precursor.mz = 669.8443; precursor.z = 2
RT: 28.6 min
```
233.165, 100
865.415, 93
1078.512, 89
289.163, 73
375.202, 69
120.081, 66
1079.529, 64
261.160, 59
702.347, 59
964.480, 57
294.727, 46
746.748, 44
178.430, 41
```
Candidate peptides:
1. FINVYNALDNR (prob. 99%)
Modifications: none; Molecular formula: C60H91N17O18; Monoisotopic mass: 1337.6728 Da; Mass error: +0.9 ppm; Share of listed intensity explained: 77%; Bonds covered: 5 of 10; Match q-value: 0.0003; From protein: Carbohydrate kinase (CPZ25_010035, A0A4P9C807); Location: 494-504; Residues whose order the peaks leave open: F1-I2, N6-D9, N10-R11
Fragment assignments: 120.08 Imm-F, 233.17 a2, 261.16 b2, 289.16 y2, 375.20 b3, 702.35 y6, 865.42 y7, 964.48 y8, 1078.51 y9

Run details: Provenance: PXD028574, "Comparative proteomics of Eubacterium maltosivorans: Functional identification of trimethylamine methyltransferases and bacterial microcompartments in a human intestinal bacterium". The sample analysed here came from Eubacterium maltosivorans. Recorded for this sample: material: cells; medium: basal medium with 2.5 g/L peptone and 2.5 g/L yeast extract; treatment: carnitine; dose: 20 mM; time: late exponential phase. Digestion was done with trypsin. Recorded with HCD fragmentation (instrument: Orbitrap Exploris 480).